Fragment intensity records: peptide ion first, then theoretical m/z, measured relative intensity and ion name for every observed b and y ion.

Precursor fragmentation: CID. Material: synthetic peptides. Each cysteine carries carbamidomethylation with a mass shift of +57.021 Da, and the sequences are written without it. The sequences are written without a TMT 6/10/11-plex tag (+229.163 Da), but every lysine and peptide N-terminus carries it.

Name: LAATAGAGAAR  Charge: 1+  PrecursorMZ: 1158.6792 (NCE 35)
343.254   8 b1+ / 374.215   3 y4+ / 414.291   22 b2+ / 445.252   3 y5+ / 485.328   34 b3+
502.273   5 y6+ / 573.310   6 y7+ / 586.376   34 b4+ / 657.413   48 b5+ / 674.358   5 y8+
714.435   48 b6+ / 745.395   6 y9+ / 785.472   56 b7+ / 816.432   7 y10+ / 842.493   62 b8+
913.530   100 b9+ / 984.568   96 b10+

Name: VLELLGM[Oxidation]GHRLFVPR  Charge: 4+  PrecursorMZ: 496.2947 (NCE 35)
329.239   1 b1+ / 371.240   1 y3+ / 376.875   3 y9+++ / 394.250   3 y6++ / 395.882   15 y10+++
433.577   27 y11+++ / 442.323   5 b2+ / 451.262   2 b10+++ / 462.780   3 y7++ / 471.271   12 y12+++
518.309   1 y4+ / 537.980   1 b12+++ / 564.808   6 y9++ / 571.002   2 b13+++ / 571.365   25 b3+
593.319   100 y10++ / 598.339   2 b9++ / 631.393   1 y5+ / 649.861   39 y11++ / 676.390   2 b10++
684.449   36 b4+ / 706.403   7 y12++ / 797.533   3 b5+ / 854.555   1 b6+

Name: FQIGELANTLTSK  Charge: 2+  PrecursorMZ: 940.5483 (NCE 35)
376.276   21 y1+ / 377.239   34 b1+ / 463.308   32 y2+ / 505.297   83 b2+ / 564.355   42 y3+
618.381   47 b3+ / 675.403   19 b4+ / 677.440   27 y4+ / 752.433   2 y12++ / 778.487   29 y5+
804.445   73 b5+ / 892.530   47 y6+ / 917.529   48 b6+ / 963.567   48 y7+ / 988.567   37 b7+
1076.651   49 y8+ / 1102.609   24 b8+ / 1203.657   18 b9+ / 1205.694   16 y9+ / 1262.715   100 y10+
1316.741   16 b10+ / 1375.799   37 y11+ / 1417.789   15 b11+ / 1503.858   22 y12+ / 1504.821   23 b12+

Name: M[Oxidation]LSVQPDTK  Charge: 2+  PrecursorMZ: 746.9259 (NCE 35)
477.323   100 y2+ / 676.390   10 b4+ / 689.403   70 y4+ / 804.449   40 b5+ / 817.462   20 y5+
916.530   10 y6+ / 1003.562   20 y7+ / 1016.528   50 b7+ / 1116.646   20 y8+